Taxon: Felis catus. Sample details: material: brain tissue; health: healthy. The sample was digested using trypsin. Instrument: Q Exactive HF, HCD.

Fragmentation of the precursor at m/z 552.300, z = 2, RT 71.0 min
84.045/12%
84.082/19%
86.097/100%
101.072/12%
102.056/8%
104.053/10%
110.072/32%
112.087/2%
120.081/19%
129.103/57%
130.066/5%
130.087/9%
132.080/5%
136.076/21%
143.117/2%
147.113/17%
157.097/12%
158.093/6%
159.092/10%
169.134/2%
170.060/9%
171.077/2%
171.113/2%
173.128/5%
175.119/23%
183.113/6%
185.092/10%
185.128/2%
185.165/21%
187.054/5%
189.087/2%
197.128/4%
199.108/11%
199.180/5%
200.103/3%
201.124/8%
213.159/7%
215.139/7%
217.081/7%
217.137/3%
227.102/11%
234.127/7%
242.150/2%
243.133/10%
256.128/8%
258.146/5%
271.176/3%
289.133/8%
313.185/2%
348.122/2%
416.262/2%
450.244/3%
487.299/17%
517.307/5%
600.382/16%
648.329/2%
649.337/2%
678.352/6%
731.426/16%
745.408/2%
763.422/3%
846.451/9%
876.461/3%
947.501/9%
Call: GVTDMLAQIR
Posterior probability: 0.99
Modifications: none | Elemental formula: C46H82N14O15S | Cleavages seen: 7 of 9 | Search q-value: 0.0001 | Source protein: SRC kinase signaling inhibitor 1 (SRCIN1, A0ABI7YIY5) | Residues: 986-995 | Species: Felis catus | Precursor neutral mass: 1102.585 Da | Stretches of unproven order: G1-V2, Q8-I9
Annotation: {"immonium Q-17": 84.045, "immonium L/I": 86.097, "immonium Q": 101.072, "immonium M": 104.053, "immonium R-17": 112.087, "a2": 129.103, "b2": 157.097, "y1-17": 158.093, "int VT-28": 173.128, "y1": 175.119, "int VT-18": 183.113, "int LA": 185.128, "int TD-28": 189.087, "int AQ": 200.103, "int VT": 201.124, "int TD": 217.081, "int QI": 242.150, "b3": 258.146, "y2-17": 271.176, "int LAQ": 313.185, "int TDM": 348.122, "y3": 416.262, "y4": 487.299, "y5": 600.382, "y6": 731.426, "y7": 846.451, "y8": 947.501}